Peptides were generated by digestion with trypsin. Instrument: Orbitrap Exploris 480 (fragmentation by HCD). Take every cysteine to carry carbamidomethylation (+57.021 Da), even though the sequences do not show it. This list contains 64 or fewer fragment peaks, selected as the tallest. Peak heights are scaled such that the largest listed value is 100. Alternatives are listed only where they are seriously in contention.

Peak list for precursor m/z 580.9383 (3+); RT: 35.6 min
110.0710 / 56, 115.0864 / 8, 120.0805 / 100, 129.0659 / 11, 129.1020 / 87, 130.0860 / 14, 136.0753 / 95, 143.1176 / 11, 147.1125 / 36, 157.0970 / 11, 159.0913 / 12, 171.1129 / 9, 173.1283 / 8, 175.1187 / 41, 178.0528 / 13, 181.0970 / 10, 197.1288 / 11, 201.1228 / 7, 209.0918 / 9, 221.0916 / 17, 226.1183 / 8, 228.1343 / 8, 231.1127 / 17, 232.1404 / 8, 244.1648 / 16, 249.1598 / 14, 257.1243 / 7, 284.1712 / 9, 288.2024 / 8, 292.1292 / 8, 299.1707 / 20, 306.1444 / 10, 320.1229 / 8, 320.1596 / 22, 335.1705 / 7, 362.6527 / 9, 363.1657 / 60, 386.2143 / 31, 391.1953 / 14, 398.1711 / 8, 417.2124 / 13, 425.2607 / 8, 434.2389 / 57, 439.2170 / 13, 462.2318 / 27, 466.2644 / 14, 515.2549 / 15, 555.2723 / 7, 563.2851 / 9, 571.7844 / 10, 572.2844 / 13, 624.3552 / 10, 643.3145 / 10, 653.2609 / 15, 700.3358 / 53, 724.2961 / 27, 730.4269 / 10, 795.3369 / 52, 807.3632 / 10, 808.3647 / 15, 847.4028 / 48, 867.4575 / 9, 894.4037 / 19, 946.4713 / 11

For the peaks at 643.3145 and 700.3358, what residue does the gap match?
Gap: 57.0213 | Match: glycine (G) | Residue mass: 57.0215

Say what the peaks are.
110.0710 imm H
120.0805 imm F
175.1187 y1
232.1404 y2
362.6527 b9 2+
386.2143 y4
398.1711 b10 2+
515.2549 y5
571.7844 y12-NH3 2+
572.2844 y12-NH3 2+ M+1
643.3145 y6
653.2609 b8
700.3358 y7
724.2961 b9
795.3369 b10
847.4028 y8
894.4037 b11
946.4713 y9

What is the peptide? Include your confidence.
GSHGGGEAAAVFGQEGPGR
Assignment confidence: 99%
Alternative assignments: none in contention

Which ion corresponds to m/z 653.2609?
The peak at m/z 653.2609 comes from b8, that is, the first 8 residues (GSHGGGEA), charge 1+.

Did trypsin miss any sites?
Missed cleavages: none.

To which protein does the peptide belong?
(rape) hypothetical protein (BnaC03g23780D, A0A078I152, Brassica napus), residues 39 to 57.

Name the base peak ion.
Assignment for m/z 120.0805: imm F, i.e. the immonium ion of phenylalanine.